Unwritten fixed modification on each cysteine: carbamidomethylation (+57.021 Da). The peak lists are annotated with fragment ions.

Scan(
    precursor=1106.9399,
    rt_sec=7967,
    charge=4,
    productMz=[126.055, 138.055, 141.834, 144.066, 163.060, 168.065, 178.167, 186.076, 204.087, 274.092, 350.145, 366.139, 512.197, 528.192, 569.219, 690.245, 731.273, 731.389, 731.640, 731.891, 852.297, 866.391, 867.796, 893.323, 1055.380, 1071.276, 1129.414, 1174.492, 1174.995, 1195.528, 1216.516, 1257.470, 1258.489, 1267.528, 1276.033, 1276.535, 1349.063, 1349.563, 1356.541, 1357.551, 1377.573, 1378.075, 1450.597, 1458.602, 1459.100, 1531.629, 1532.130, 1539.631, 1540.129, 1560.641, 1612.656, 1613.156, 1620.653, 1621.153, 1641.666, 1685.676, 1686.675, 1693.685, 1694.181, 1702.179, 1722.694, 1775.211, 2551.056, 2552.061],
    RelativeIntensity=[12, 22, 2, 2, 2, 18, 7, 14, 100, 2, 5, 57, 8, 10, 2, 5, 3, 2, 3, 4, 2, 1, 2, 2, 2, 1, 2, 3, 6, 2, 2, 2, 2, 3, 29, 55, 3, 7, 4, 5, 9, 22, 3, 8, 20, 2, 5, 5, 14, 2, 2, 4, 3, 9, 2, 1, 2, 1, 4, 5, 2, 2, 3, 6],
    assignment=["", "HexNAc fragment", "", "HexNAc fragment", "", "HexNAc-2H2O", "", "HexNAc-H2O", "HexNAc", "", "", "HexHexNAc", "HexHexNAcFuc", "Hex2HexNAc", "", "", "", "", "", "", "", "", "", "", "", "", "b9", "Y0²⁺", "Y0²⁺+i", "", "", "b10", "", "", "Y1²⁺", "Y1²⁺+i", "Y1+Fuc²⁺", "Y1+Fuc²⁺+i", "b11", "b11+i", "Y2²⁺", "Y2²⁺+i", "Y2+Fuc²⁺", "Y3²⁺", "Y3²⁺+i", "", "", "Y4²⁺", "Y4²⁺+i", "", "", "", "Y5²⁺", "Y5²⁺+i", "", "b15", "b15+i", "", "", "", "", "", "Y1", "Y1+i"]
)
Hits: {"DEGDYFCELQVSGANPMSSNK carrying about 2077 Da of N-glycan of unsettled composition": "90%"}

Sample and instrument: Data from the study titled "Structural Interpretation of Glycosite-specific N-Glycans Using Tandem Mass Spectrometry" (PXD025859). The sample: organism: Mus musculus; material: brain; treatment: untreated; extract: C18 desalting, MAX then HILIC glycopeptide enrichment. The peptides come from proteins digested with trypsin. Instrument: Orbitrap Fusion Lumos; fragmentation: HCD.